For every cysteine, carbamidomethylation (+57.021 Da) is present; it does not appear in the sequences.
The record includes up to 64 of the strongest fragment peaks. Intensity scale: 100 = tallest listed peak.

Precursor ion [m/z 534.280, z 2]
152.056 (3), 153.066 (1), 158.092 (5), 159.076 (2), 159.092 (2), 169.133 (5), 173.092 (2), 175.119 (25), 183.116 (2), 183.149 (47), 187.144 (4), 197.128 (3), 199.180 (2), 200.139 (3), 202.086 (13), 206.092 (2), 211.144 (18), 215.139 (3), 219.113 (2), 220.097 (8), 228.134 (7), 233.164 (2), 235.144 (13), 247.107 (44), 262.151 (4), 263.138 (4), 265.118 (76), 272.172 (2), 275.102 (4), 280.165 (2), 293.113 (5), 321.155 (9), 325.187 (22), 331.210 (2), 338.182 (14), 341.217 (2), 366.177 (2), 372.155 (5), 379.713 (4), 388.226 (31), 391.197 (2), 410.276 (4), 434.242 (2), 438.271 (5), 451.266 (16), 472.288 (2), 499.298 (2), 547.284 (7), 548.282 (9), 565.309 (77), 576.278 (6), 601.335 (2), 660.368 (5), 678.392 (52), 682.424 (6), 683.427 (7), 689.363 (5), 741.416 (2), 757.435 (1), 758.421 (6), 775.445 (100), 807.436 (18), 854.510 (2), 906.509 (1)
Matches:
- EYPLNLYR (0.99)
Molecular formula: C50H74N12O14
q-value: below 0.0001
Order not shown by the fragments: E1-Y2
Annotated peaks: 775.445 y6, 565.309 y4, 265.118 a2, 678.392 y5, 183.149 internal PL-CO, 388.226 y6(2+), 175.119 y1, 325.187 internal PLN, 211.144 internal PL, 451.266 y3, 338.182 y2, 548.282 y4-NH3, 321.155 y2-NH3, 228.134 internal LN, 758.421 y6-NH3, 372.155 b3-H2O, 438.271 internal PLNL, 158.092 y1-NH3, 293.113 b2, 379.713 y6-NH3(2+), 275.102 b2-H2O, 200.139 internal LN-CO, 601.335 internal PLNLY, 391.197 internal NLY, 434.242 y3-NH3, 341.217 internal LNL

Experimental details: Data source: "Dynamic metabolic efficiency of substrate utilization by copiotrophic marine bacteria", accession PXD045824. The study covers Alteromonas macleodii and Ruegeria pomeroyi DSS-3. The sample: strain: DSS-3; material: cells; medium: glucose + acetate. The digest was prepared with trypsin. Acquired on Orbitrap Fusion.